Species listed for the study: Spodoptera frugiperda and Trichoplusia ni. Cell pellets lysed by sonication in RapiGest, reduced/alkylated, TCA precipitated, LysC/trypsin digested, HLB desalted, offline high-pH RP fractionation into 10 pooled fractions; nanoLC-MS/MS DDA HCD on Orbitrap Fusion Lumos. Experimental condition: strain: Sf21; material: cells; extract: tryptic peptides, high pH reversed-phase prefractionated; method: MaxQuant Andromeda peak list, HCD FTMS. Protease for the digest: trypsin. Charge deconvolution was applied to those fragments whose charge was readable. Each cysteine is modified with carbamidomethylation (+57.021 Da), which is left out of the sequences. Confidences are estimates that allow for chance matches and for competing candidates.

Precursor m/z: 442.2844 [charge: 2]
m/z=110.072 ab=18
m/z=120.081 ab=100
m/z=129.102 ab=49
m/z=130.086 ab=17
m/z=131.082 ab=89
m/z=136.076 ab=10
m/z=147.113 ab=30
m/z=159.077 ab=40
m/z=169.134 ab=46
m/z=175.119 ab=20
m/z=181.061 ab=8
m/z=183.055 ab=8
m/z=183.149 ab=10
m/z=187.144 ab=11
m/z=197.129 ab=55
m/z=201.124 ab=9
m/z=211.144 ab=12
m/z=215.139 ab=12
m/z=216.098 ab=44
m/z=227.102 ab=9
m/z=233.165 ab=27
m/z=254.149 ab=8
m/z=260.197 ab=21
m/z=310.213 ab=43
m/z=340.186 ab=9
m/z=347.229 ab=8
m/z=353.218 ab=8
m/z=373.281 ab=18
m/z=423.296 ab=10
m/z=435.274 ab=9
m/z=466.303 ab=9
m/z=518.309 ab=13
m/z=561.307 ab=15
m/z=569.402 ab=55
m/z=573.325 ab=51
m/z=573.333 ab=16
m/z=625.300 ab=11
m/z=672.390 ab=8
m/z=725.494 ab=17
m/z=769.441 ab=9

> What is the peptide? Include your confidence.
SAGVPVILK - firm

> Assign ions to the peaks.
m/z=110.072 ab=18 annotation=unknown
m/z=120.081 ab=100 annotation=unknown
m/z=129.102 ab=49 annotation=y1-H2O
m/z=130.086 ab=17 annotation=y1-NH3
m/z=131.082 ab=89 annotation=a2
m/z=136.076 ab=10 annotation=unknown
m/z=147.113 ab=30 annotation=y1
m/z=159.077 ab=40 annotation=b2
m/z=169.134 ab=46 annotation=unknown
m/z=175.119 ab=20 annotation=unknown
m/z=181.061 ab=8 annotation=unknown
m/z=183.055 ab=8 annotation=unknown
m/z=183.149 ab=10 annotation=unknown
m/z=187.144 ab=11 annotation=unknown
m/z=197.129 ab=55 annotation=unknown
m/z=201.124 ab=9 annotation=unknown
m/z=211.144 ab=12 annotation=unknown
m/z=215.139 ab=12 annotation=unknown
m/z=216.098 ab=44 annotation=b3
m/z=227.102 ab=9 annotation=unknown
m/z=233.165 ab=27 annotation=unknown
m/z=254.149 ab=8 annotation=GVP internal
m/z=260.197 ab=21 annotation=y2
m/z=310.213 ab=43 annotation=PVI internal
m/z=340.186 ab=9 annotation=unknown
m/z=347.229 ab=8 annotation=unknown
m/z=353.218 ab=8 annotation=GVPV internal
m/z=373.281 ab=18 annotation=y3
m/z=423.296 ab=10 annotation=PVIL internal
m/z=435.274 ab=9 annotation=unknown
m/z=466.303 ab=9 annotation=unknown
m/z=518.309 ab=13 annotation=unknown
m/z=561.307 ab=15 annotation=unknown
m/z=569.402 ab=55 annotation=y5
m/z=573.325 ab=51 annotation=unknown
m/z=573.333 ab=16 annotation=unknown
m/z=625.300 ab=11 annotation=unknown
m/z=672.390 ab=8 annotation=unknown
m/z=725.494 ab=17 annotation=y7
m/z=769.441 ab=9 annotation=unknown